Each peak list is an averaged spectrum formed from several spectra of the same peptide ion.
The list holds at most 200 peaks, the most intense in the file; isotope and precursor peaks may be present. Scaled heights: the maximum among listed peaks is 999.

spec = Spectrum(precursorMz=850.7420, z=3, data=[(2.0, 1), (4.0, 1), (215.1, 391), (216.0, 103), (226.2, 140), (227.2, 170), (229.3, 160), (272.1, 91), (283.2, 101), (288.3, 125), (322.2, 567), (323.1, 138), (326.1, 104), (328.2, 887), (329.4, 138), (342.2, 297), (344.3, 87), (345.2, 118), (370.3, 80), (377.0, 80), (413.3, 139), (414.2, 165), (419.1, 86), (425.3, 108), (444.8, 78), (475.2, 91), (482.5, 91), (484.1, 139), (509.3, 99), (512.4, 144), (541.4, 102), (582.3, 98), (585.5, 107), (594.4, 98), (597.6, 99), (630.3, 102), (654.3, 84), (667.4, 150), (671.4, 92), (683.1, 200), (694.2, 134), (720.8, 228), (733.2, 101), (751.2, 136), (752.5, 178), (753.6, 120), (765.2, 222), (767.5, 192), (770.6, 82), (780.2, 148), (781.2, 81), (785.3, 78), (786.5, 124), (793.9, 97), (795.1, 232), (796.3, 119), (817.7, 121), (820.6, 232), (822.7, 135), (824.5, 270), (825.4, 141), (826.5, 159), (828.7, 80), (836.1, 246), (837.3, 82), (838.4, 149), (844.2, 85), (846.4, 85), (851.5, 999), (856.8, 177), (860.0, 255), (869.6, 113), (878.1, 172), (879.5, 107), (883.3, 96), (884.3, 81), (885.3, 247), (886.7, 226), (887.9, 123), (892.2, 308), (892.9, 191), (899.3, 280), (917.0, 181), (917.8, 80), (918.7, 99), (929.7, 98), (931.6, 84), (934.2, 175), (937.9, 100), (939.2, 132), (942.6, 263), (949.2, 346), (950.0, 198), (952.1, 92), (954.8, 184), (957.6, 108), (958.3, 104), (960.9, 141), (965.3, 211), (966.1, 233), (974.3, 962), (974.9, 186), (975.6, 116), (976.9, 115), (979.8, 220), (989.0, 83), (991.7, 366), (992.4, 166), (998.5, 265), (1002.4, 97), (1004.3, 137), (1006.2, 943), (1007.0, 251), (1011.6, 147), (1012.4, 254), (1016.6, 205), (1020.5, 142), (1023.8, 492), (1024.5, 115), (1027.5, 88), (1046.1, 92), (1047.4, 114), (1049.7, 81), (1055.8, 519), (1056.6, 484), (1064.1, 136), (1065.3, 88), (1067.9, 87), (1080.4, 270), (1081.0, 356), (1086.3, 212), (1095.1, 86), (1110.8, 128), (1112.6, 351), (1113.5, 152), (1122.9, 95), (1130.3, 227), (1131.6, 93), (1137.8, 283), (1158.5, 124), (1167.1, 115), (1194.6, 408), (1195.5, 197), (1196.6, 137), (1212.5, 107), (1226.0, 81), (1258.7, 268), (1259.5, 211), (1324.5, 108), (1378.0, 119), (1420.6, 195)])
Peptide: VDILVNNAGGGGPKPFDM(+15.99)PM(+15.99)ADFR
Conf.: high, 99%
PTMs: oxidation on M18 and oxidation on M20; Formula: C111H172N30O35S2; Intensity explained: 17%; Protein match: 7alpha-hydroxysteroid dehydrogenase (hdhA, P0AET8); Position in protein: 89-112; Protein's organism: Escherichia coli; Residues whose order the peaks leave open: A8-D17, M18-D22, F23-R24
Annotated peaks:
* 322.2 = y2 +FR
* 899.3 = y7
* 892.2 = y17^2
* 949.2 = y18^2 +N
* 1006.2 = y19^2 +N
* 1055.8 = y20^2 +V
* 1226.0 = y23^2 +DIL
* 215.1 = b2 +VD
* 328.2 = b3 +I
* 654.3 = b6 +LVN
* 826.5 = b17^2
* 879.5 = b9-NH3

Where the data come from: The sample was sourced from Escherichia coli. Fragmented using HCD. Low-resolution MS/MS; allow 0.5 m/z on fragment masses.